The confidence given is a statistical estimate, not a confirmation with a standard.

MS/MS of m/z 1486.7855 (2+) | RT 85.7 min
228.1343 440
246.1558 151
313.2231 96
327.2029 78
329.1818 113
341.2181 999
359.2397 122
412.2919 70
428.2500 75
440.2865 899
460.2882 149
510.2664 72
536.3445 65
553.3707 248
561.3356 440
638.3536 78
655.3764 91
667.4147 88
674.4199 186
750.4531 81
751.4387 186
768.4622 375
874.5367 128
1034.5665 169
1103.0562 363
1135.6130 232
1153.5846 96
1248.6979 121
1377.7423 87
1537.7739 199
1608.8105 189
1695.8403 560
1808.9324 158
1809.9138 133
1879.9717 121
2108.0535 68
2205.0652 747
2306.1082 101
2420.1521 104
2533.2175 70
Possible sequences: {"NILVLNTPGGNAISAC[Carbamidomethyl]ELTC[Carbamidomethyl]SLITTLAR": "almost certain"}
PTMs: carbamidomethylation on C16 and carbamidomethylation on C20; Elemental formula: C126H218N36O42S2; Theoretical neutral mass: 2971.5471 Da; From protein: D-3-phosphoglycerate dehydrogenase (PSYICH_LOCUS5887, A0A9P0CTQ6); Location: 89-116; Measured neutral mass: 2971.556 Da; Residues whose order the peaks leave open: N1-I2, G9-N11, S21-L22, A27-R28
Peaks accounted for:
228.1343 440 b2
246.1558 151 y2
313.2231 96 a3
327.2029 78 int. VLN
329.1818 113 int. LNT
341.2181 999 b3
359.2397 122 y3
412.2919 70 a4
428.2500 75 int. VLNT
440.2865 899 b4
460.2882 149 y4
510.2664 72 int. PGGNAI
536.3445 65 b5-NH3
553.3707 248 b5
561.3356 440 y5
638.3536 78 ?
655.3764 91 ?
667.4147 88 b6
674.4199 186 y6
750.4531 81 b7-H2O
751.4387 186 b7-NH3
768.4622 375 b7
874.5367 128 y8
1034.5665 169 y9
1103.0562 363 y21 2+
1135.6130 232 y10
1153.5846 96 y22 2+
1248.6979 121 y11
1377.7423 87 y12
1537.7739 199 y13
1608.8105 189 y14
1695.8403 560 y15
1808.9324 158 y16
1809.9138 133 ?
1879.9717 121 y17
2108.0535 68 y20
2205.0652 747 ?
2306.1082 101 ?
2420.1521 104 ?
2533.2175 70 ?

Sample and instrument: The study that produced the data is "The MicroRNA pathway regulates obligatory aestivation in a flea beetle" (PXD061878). Sample species: Psylliodes chrysocephalus. The sample: material: whole body, adult females (pool of 4). Protease for the digest: trypsin. Fragment spectra were generated by HCD and measured on Q Exactive.